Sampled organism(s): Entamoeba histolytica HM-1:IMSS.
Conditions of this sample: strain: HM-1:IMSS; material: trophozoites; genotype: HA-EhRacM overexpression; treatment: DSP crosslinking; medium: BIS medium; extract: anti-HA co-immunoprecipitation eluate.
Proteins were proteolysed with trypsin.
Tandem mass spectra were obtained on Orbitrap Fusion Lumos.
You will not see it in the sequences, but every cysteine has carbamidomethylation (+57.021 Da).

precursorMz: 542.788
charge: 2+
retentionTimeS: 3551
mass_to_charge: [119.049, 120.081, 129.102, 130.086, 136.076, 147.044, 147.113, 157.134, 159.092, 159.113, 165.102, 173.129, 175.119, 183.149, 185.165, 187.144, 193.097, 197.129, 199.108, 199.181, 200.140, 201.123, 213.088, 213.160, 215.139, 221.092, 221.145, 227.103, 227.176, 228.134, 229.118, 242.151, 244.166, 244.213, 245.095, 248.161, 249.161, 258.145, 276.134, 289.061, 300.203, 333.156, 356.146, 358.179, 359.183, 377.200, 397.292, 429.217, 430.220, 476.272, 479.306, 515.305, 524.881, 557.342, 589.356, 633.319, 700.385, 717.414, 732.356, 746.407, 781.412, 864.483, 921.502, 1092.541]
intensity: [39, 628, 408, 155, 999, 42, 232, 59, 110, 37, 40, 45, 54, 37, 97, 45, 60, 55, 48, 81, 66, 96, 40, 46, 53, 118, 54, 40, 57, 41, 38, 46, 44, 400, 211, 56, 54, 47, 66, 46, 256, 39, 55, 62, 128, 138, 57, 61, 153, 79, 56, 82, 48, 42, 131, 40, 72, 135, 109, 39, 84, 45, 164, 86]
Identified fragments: y(1) = 147.113 | y(3) = 377.200 | y(4) = 476.272 | y(5) = 589.356 | y(6) = 717.414 | y(7) = 864.483 | y(8) = 921.502 | b(2) = 221.092 | y(1)-H2O = 129.102 | y(1)-NH3 = 130.086 | y(2)-H2O = 258.145 | y(6)-NH3 = 700.385 | a(2) = 193.097 | int VT-CO = 173.129 | int LV-CO = 185.165 | int VT = 201.123 | int LV = 213.160 | int QL = 242.151 | int FQ = 276.134 | int GFQ = 333.156 | imm F = 120.081 | imm Y = 136.076
Rank 1: YGFQLVTEK [secure]
Chemical formula: C51H77N11O15 | Calculated monoisotopic mass: 1083.5601 Da | From protein: Variant sh3 domain containing protein (EHI_010510, C4LYT8) | Taxon: Entamoeba histolytica | Neutral mass: 1083.561 Da